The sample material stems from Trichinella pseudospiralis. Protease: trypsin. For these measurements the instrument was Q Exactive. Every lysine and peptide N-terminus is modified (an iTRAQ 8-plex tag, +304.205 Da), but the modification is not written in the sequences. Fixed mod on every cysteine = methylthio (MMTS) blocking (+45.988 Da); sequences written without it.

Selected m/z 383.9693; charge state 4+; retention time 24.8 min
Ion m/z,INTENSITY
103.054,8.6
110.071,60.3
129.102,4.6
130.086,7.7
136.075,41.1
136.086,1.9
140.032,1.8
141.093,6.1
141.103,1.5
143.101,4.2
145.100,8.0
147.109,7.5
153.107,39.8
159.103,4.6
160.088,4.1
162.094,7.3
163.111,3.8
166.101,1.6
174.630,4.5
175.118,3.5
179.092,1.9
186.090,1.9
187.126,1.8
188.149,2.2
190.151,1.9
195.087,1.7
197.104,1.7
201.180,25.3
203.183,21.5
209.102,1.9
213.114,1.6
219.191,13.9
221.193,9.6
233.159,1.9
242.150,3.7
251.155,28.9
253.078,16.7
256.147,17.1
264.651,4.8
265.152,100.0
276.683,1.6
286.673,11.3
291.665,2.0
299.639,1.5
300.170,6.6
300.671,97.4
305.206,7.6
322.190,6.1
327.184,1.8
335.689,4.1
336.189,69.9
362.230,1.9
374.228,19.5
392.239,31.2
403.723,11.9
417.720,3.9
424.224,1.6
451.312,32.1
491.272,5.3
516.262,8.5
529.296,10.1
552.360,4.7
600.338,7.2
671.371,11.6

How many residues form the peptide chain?
8 residues in total.

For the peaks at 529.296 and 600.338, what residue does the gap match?
Subtraction gives 71.042, which matches the residue mass of alanine (A) (71.037).

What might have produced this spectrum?
SHAAYFTK
Posterior probability: 99%
Not ruled out: none

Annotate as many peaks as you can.
b2++ 265.152
b3++ 300.671
b4++ 336.189
imm(H) 110.071
imm(Y) 136.075
y1+ 451.312
b1+ 392.239
b2-H2O++ 256.147
b4+ 671.371
b2+ 529.296
b3+ 600.338
y2+ 552.360
b5++ 417.720
b3-H2O++ 291.665
int(HA) 209.102
b4-H2O++ 327.184
y2++ 276.683

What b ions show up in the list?
b1, b2, b3, b4 and b5.

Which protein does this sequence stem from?
Uncharacterized protein (T4E_4996, A0A0V0XJ19), residues 63 to 70 (shared; other genes: 3).

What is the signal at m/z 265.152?
m/z 265.152: b2++, the first 2 residues (SH), charge 2+.